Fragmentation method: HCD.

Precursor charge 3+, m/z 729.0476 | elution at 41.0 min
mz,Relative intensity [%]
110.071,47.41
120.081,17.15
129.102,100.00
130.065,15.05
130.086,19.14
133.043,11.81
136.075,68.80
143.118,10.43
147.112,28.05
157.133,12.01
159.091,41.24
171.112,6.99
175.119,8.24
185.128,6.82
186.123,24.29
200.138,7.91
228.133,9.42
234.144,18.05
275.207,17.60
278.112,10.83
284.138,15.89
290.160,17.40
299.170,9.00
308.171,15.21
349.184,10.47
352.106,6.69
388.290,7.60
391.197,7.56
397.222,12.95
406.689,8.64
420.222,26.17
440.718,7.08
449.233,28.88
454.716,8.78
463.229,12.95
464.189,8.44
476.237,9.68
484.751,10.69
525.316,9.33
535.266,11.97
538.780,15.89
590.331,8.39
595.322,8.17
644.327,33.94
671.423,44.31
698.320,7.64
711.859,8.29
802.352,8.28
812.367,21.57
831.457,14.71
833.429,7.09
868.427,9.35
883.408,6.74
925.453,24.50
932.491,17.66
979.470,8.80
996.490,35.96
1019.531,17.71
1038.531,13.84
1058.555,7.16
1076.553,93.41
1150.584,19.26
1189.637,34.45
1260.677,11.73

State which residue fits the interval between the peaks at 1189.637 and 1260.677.
The difference is 71.040, which corresponds to alanine (A), residue mass 71.037.

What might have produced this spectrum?
1. YGKWYNLAIGSTC(+57.02)PWLKK (confident)

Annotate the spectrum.
- 147.112: y1
- 275.207: y2
- 388.290: y3
- 671.423: y5
- 831.457: y6
- 932.491: y7
- 1019.531: y8
- 1076.553: y9
- 538.780: y9²⁺
- 1189.637: y10
- 595.322: y10²⁺
- 1260.677: y11
- 349.184: b3
- 535.266: b4
- 698.320: b5
- 812.367: b6
- 406.689: b6²⁺
- 925.453: b7
- 463.229: b7²⁺
- 996.490: b8
- 129.102: y1-H2O
- 130.086: y1-NH3
- 454.716: b7-NH3²⁺
- 979.470: b8-NH3
- 143.118: internal-IG-CO
- 157.133: internal-LA-CO
- 171.112: internal-IG
- 185.128: internal-LA
- 186.123: internal-GK
- 200.138: internal-NL-CO
- 228.133: internal-NL
- 278.112: internal-YN
- 284.138: internal-PW
- 299.170: internal-NLA
- 391.197: internal-YNL
- 397.222: internal-PWL
- 464.189: internal-WYN
- 525.316: internal-PWLK
- 133.043: imm C(cam)
- 136.075: imm Y
- 159.091: imm W